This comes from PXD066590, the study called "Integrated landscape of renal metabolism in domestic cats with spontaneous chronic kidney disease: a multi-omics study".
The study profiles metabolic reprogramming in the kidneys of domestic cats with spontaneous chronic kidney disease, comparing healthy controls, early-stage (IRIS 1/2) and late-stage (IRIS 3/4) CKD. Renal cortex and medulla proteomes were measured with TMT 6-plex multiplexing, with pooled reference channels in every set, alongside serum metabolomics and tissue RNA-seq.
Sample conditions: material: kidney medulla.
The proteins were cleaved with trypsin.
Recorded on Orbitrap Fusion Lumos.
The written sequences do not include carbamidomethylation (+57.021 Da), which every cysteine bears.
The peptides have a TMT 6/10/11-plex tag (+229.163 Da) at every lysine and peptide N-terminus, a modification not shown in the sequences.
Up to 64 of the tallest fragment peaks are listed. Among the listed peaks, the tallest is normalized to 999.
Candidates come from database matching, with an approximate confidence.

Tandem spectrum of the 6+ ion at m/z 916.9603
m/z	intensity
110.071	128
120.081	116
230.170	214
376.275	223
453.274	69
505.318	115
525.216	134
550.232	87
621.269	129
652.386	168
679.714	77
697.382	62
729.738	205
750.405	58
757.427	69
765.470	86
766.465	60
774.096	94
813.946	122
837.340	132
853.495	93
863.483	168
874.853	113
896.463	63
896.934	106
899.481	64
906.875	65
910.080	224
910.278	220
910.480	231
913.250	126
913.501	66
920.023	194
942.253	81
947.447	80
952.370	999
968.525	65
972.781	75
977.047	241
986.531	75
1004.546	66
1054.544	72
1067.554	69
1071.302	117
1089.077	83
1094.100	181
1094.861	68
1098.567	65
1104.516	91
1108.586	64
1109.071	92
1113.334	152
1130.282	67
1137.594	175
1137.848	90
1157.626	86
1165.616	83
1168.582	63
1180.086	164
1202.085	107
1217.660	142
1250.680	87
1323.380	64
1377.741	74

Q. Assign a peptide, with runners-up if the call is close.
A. CCATDDPPACYAHVFDEFKPLVEEPHNLVKTNCELFEK, 99%

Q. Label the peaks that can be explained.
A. 110.071 [Imm-H] | 120.081 [Imm-F] | 230.170 [tag ion] | 376.275 [y1] | 505.318 [y2] | 550.232 [b2] | 621.269 [b3] | 652.386 [y3] | 697.382 [y13³⁺] | 729.738 [y14³⁺] | 765.470 [y4] | 813.946 [y9²⁺] | 837.340 [b5] | 863.483 [y10²⁺] | 874.853 [b13²⁺] | 920.023 [y11²⁺] | 952.370 [b6] | 968.525 [y12-NH3²⁺] | 977.047 [y12²⁺] | 1054.544 [y6] | 1094.100 [y14²⁺] | 1168.582 [y7] | 1377.741 [y19²⁺]

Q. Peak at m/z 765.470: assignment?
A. The identity of the m/z 765.470 peak is y4: the last 4 residues (LFEK), charge 1+.

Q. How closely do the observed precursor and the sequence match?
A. Taking 916.9591 as the calculated m/z, the error equals +1.3 ppm.

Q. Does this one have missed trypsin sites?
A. Missed sites: 1, after K30.